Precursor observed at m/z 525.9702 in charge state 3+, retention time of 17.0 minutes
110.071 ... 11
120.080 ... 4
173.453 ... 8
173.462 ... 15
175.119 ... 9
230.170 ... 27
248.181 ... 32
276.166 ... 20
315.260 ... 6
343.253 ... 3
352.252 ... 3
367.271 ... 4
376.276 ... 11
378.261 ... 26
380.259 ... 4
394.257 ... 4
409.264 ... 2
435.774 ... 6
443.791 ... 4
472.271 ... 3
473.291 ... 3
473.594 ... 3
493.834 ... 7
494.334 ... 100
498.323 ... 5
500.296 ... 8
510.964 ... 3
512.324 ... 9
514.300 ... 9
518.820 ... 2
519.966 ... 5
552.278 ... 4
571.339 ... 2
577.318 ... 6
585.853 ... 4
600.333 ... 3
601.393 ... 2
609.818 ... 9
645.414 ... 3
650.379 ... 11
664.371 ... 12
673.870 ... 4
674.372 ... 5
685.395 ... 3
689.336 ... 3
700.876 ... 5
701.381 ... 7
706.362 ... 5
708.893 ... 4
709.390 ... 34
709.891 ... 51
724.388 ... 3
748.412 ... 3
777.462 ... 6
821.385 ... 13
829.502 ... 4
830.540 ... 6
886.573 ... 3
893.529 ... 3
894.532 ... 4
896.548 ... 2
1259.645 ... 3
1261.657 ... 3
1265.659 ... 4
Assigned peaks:
imm. F: 120.08
tag ion: 230.17
y2++: 367.27
y1: 376.28
y3++: 435.77
y4++: 500.30
precursor-H2O+++: 519.97
b3: 577.32
y6++: 600.33
b4: 706.36
Suggested sequence: (tmt)-FAEEDK(tmt)K(tmt) and a sodium ion in place of a proton (+21.982 Da), position not fixed by the fragments (prob. 40%)
Neutral mass: 1574.889 Da

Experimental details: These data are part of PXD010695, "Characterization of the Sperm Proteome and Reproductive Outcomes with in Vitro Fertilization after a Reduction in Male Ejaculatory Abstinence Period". Material from Homo sapiens was analysed. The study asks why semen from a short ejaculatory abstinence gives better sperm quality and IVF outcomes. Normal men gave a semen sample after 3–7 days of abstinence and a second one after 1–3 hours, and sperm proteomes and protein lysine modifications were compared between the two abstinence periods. Experimental condition: material: sperm from semen; clinical group: normal. For digestion, trypsin was used. Instrument used: Orbitrap Fusion. Fragmentation used: HCD.